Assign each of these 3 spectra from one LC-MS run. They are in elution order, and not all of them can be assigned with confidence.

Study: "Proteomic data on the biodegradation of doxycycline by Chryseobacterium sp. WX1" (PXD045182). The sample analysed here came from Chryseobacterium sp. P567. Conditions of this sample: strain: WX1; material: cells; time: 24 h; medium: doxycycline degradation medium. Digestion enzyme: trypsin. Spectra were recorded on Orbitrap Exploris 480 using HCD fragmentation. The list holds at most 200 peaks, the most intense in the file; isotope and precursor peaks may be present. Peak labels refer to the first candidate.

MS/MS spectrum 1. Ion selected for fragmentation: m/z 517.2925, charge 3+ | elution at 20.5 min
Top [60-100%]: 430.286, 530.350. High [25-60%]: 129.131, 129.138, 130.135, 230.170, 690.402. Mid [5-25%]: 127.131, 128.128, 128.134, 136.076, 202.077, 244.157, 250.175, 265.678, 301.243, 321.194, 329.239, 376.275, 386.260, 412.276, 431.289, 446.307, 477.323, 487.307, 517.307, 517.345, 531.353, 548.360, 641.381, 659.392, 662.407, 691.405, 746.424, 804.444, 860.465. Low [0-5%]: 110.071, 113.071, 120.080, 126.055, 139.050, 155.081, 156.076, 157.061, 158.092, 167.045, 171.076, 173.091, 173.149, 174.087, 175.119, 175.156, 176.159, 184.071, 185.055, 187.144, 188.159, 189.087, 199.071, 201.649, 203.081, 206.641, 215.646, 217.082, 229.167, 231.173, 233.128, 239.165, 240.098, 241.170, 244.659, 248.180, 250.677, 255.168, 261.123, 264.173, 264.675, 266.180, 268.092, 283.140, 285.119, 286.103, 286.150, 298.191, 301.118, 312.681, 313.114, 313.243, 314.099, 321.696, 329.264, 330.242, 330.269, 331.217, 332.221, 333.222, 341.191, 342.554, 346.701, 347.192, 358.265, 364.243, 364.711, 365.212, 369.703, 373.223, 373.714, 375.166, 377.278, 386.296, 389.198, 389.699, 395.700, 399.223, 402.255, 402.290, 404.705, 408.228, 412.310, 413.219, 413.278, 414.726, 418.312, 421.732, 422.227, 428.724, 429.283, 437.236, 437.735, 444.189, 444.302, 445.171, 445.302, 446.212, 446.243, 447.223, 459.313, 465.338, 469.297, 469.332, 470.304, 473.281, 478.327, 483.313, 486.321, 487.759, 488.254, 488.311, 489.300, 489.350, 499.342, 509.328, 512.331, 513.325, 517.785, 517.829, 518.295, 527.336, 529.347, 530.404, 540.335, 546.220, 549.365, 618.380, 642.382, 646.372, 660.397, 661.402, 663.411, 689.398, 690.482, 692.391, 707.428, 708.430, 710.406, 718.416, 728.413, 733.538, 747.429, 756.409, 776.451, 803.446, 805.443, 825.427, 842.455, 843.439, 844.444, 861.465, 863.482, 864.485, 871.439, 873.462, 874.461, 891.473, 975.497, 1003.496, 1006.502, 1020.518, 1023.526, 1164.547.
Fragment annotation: no ion series assigned
Sequence: not identified
Neutral mass: 1548.856 Da

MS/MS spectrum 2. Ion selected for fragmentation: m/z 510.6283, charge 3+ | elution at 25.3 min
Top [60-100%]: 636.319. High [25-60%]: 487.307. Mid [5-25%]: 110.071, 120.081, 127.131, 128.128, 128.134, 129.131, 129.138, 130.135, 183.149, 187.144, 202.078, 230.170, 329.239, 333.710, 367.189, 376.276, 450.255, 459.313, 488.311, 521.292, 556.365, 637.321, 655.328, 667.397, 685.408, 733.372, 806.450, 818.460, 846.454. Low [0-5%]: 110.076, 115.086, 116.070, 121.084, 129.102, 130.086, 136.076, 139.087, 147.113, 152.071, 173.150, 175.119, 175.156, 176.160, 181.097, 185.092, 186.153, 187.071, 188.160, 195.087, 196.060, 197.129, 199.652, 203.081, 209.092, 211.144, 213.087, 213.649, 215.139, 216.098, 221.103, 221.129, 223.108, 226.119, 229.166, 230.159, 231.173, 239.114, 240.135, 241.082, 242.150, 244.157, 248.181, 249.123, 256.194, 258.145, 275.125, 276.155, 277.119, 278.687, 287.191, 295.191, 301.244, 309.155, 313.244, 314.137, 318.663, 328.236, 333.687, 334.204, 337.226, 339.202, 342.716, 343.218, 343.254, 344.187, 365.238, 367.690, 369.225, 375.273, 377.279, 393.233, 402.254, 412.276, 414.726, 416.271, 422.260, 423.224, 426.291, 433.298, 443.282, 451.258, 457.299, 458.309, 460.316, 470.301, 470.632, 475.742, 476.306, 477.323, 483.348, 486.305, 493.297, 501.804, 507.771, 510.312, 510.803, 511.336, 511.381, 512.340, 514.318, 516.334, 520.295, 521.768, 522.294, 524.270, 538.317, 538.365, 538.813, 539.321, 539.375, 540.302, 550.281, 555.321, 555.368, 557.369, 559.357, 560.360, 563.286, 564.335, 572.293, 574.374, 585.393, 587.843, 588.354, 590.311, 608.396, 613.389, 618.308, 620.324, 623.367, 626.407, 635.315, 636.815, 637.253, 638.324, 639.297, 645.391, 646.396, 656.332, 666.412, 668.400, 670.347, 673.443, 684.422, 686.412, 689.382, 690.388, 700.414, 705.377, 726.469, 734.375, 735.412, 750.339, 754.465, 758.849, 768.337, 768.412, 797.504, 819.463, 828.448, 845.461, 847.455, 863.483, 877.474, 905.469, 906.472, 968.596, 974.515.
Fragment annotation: 636.319 is b4, 556.365 is y3, 128.128 is tag reporter, 127.131 is tag reporter, 129.138 is tag reporter, 733.372 is b5, 459.313 is y2, 128.134 is tag reporter, 637.321 is b4 isotope, 230.170 is intact tag, 130.135 is tag reporter, 129.131 is tag reporter, 521.292 is b3, 376.276 is y1, 846.454 is b6, 667.397 is y4-NH3, 450.255 is b2, 183.149 is int(PI-CO), 333.710 is y4-H2O^2, 818.460 is a6, 734.375 is b5 isotope, 136.076 is immonium Y, 185.092 is int(DP-CO), 557.369 is y3 isotope, 422.260 is a2, 493.297 is a3, 666.412 is y4-H2O, 230.159 is y2^2, 334.204 is y4-NH3^2, 684.422 is y4, 847.455 is b6 isotope, 342.716 is y4^2, 287.191 is b1, 211.144 is int(PI), 819.463 is a6 isotope, 522.294 is b3 isotope, 668.400 is y4-NH3 isotope, 460.316 is y2 isotope, 618.308 is b4-H2O, 339.202 is int(PIQ), 231.173 is intact tag isotope, 638.324 is b4 2nd isotope, 309.155 is int(QPT[-18.0106]), 451.258 is b2 isotope, 377.279 is y1 isotope, 974.515 is b7, 187.071 is int(AD), 226.119 is int(QP), 705.377 is a5, 181.097 is int(PT[-18.0106]), 213.087 is int(DP), 828.448 is b6-H2O, 242.150 is int(IQ), 343.218 is y4^2 isotope, 797.504 is y5, 278.687 is y3^2
Sequence: [+229.1629]-GYADPIQPT[-18.0106]K[+229.1629] (very likely, 90%)
Neutral mass: 1528.863 Da

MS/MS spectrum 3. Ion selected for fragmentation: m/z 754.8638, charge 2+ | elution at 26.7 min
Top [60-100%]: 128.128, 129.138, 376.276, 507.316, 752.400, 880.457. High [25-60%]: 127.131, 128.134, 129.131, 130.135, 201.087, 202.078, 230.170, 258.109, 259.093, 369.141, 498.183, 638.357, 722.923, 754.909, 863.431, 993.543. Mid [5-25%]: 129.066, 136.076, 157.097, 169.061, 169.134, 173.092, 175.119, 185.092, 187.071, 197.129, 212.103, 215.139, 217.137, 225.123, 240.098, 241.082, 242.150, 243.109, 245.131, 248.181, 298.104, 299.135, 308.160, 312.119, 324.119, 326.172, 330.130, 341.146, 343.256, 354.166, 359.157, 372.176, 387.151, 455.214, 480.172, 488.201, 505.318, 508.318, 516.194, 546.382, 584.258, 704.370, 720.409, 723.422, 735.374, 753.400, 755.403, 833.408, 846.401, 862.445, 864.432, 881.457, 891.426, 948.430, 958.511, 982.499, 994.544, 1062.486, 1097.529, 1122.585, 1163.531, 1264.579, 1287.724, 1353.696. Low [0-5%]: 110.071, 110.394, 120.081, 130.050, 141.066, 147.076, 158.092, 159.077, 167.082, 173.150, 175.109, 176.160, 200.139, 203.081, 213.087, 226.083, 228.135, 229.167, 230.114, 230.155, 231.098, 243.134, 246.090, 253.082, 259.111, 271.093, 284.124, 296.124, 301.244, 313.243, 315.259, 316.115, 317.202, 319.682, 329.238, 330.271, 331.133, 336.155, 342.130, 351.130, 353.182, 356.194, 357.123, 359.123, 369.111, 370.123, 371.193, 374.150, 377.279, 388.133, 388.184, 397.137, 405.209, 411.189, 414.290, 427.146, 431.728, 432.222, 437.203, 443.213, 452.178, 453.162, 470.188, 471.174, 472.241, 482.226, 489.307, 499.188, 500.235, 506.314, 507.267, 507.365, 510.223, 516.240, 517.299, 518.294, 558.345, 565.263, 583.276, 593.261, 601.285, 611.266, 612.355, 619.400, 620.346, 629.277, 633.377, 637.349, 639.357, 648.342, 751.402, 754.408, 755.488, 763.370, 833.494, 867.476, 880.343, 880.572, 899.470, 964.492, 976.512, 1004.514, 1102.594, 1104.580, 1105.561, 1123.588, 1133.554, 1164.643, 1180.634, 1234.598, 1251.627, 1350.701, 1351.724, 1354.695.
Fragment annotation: 752.400 is y4, 880.457 is y5, 507.316 is y2, 376.276 is y1, 129.138 is tag reporter, 128.128 is tag reporter, 638.357 is y3, 127.131 is tag reporter, 863.431 is y5-NH3, 130.135 is tag reporter, 230.170 is intact tag, 993.543 is y6, 369.141 is b4-H2O, 201.087 is int(AE), 259.093 is int(EE), 128.134 is tag reporter, 129.131 is tag reporter, 258.109 is b3, 498.183 is b5-H2O, 241.082 is int(EE-H2O), 387.151 is b4, 187.071 is b2, 516.194 is b5, 1122.585 is y7, 330.130 is int(AEE), 240.098 is b3-H2O, 881.457 is y5 isotope, 735.374 is y4-NH3, 753.400 is y4 isotope, 312.119 is int(AEE-H2O), 169.061 is b2-H2O, 129.066 is int(GA), 354.166 is int(EEI-H2O), 225.123 is int(EI-H2O), 243.109 is int(QN), 864.432 is y5-NH3 isotope, 242.150 is int(IQ), 359.157 is a4, 215.139 is int(EI-CO), 994.544 is y6 isotope, 508.318 is y2 isotope, 173.092 is int(AE-CO), 372.176 is int(EEI), 488.201 is a5, 243.134 is int(EI), 639.357 is y3 isotope, 754.408 is y4 2nd isotope, 1105.561 is y7-NH3, 377.279 is y1 isotope, 1251.627 is y8, 1123.588 is y7 isotope, 500.235 is int(EEIQ), 371.193 is int(EIQ), 374.150 is int(QNM), 601.285 is a6, 231.098 is int(EE-CO), 1104.580 is y7-H2O, 611.266 is b6-H2O, 976.512 is y6-NH3, 353.182 is int(EIQ-H2O), 159.077 is a2, 629.277 is b6, 246.090 is int(NM), 620.346 is y3-H2O, 356.194 is int(IQN), 230.114 is a3, 499.188 is b5-H2O isotope, 1234.598 is y8-NH3, 259.111 is b3 isotope, 331.133 is int(AEE) isotope, 443.213 is int(AEEI), 432.222 is y5-NH3^2, 489.307 is y2-H2O
Sequence: EGAEEIQNMMK[+229.1629] (very likely, 90%)
Neutral mass: 1507.713 Da